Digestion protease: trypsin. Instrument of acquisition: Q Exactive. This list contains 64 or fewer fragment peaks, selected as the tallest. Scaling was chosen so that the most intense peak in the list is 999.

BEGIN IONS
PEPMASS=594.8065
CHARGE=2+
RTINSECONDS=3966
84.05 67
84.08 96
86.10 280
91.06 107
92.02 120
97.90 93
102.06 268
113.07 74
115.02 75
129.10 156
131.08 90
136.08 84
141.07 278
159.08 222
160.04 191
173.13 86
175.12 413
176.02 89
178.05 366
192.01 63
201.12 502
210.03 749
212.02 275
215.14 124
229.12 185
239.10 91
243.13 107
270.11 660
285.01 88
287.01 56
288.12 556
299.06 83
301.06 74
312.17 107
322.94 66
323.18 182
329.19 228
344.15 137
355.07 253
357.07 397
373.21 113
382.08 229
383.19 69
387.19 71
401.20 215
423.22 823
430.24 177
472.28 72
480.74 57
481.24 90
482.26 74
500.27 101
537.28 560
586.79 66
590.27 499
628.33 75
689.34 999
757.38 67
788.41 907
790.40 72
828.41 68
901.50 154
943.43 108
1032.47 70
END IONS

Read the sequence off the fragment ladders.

The 2+ precursor at m/z 594.8065 corresponds to a neutral mass of 1187.598 Da.

y ladder from the C-terminus, baseline water + proton = 19.018:
y1 175.12: +156.10 = R
y3 329.19: +154.07 = a gap that may be G + P (this step gives no order)
y4 430.24: +101.05 = T
y5 590.27: +160.03 = C(+57.02)
y6 689.34: +99.07 = V
y7 788.41: +99.07 = V
y8 901.50: +113.09 = L/I
Whole peptide (MH+) minus the last y ion: 287.11 = a gap of unknown composition

b series from the N-terminal end, starting value H+ (1.007):
b2 159.08: +158.07 = a gap that may be A + S, or G + T (this step gives no order)
b3 288.12: +129.04 = E
b4 401.20: +113.08 = L/I
b5 500.27: +99.07 = V

That gives [158.07 Da]ELVVC[+57.0215]T[154.07 Da]R; these steps do not settle the rest. Read L as L or I.

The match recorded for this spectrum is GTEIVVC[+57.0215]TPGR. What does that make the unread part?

- GT: calculated 158.069, observed 158.07
- PG: calculated 154.074, observed 154.07
The whole peptide comes to 1187.597 Da, against 1187.598 measured.

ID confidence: very high, 99%
Peaks accounted for:
* 689.34 = y6+
* 788.41 = y7+
* 270.11 = b3-H2O+
* 288.12 = b3+
* 590.27 = y5+
* 175.12 = y1+
* 86.10 = L/I immonium
* 141.07 = b2-H2O+
* 102.06 = E immonium
* 329.19 = y3+
* 159.08 = b2+
* 401.20 = b4+
* 430.24 = y4+
* 901.50 = y8+
* 215.14 = EI-CO internal
* 373.21 = a4+
* 312.17 = y3-NH3+
* 243.13 = EI internal
* 500.27 = b5+
* 131.08 = a2+
* 482.26 = b5-H2O+
* 472.28 = a5+
* 383.19 = b4-H2O+
* 84.05 = E-H2O immonium